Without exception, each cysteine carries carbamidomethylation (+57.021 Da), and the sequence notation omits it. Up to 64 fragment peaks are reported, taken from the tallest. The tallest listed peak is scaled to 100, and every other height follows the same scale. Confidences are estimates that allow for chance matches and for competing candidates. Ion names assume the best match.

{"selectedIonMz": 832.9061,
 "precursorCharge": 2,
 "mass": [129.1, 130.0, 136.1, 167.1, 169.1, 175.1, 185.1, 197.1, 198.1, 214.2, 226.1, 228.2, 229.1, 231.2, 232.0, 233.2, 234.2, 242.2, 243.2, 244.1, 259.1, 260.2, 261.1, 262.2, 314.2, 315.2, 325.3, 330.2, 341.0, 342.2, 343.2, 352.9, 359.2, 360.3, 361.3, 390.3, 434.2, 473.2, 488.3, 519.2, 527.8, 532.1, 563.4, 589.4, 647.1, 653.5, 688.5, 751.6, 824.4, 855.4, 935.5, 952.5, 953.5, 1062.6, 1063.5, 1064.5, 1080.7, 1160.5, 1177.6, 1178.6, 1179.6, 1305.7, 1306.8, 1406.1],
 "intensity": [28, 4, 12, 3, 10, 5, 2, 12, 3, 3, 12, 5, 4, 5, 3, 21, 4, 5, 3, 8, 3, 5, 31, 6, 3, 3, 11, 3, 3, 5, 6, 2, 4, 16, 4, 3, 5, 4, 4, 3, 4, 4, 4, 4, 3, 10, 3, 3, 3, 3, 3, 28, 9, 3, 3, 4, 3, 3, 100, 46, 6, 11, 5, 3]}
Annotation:
- 175.1: y1
- 434.2: y3
- 563.4: y4
- 855.4: y6
- 952.5: y7
- 1177.6: y9
- 589.4: y9^2
- 1305.7: y10
- 653.5: y10^2
- 261.1: b2
- 360.3: b3
- 488.3: b4
- 935.5: y7-17
- 1062.6: y8-18
- 1063.5: y8-17
- 1160.5: y9-17
- 342.2: b3-18
- 343.2: b3-17
- 233.2: a2
- 361.3: b3 M+1
- 953.5: y7 M+1
- 1178.6: y9 M+1
- 1306.8: y10 M+1
Match: YPVKPQPYEEQMR (firm)
Mods: none
Precursor error: -3.1 ppm
Matched intensity: 61%
Backbone bonds with an ion: 8 of 12
Taxon: Rattus norvegicus
Precursor neutral mass: 1663.798 Da
Residues whose order the peaks leave open: Y1-P2, P5-Q6, Y8-E9, Q11-M12

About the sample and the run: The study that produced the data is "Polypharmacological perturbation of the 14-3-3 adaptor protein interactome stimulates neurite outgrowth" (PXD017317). Taxon: Rattus norvegicus. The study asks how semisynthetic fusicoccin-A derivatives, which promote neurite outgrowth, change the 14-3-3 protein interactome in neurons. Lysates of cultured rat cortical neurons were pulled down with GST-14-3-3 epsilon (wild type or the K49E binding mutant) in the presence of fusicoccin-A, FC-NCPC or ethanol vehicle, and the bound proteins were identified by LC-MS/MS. Sample conditions: material: cortical neuron lysate; time: 7 days in vitro; extract: GST-14-3-3 epsilon pull-down. The peptides result from digestion with trypsin. These spectra were measured on Orbitrap Fusion. MS2 resolution: low (0.5 m/z tolerance).